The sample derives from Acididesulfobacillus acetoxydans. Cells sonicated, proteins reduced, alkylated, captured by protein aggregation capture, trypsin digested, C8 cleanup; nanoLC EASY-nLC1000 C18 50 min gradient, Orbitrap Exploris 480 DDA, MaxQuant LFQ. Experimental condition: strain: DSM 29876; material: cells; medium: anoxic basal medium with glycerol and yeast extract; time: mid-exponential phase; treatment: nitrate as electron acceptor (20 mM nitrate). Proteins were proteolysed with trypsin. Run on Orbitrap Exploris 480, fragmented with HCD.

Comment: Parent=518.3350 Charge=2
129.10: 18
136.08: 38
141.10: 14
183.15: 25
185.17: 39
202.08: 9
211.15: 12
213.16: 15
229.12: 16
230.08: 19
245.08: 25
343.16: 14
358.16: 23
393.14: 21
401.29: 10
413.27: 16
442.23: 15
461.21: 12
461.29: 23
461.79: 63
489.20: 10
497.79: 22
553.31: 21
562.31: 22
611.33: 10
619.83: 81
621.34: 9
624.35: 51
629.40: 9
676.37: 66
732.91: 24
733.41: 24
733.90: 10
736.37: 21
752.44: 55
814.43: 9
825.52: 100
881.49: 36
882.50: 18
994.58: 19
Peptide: LPPVLDLIR - 98%
Elemental formula: C49H86N12O12 | Bonds covered: 4 of 8 | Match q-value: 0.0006 | Taxon: Acididesulfobacillus acetoxydans | Observed mass: 1034.655 Da | Residues whose order the peaks leave open: P3-V4, L5-D6, L7-R9
Annotated peaks: a2 = 183.15, b2 = 211.15, y3 = 401.29, y7²⁺ = 413.27, y8²⁺ = 461.79, y5 = 629.40, y7 = 825.52
Apparently also in the isolation window: VLNDYLLDELEKYTKRG, 4+, precursor 518.03. Ions: b2 = 213.16, b4 = 442.23, y4 = 461.29, y5 = 624.35, y6 = 752.44, y7 = 881.49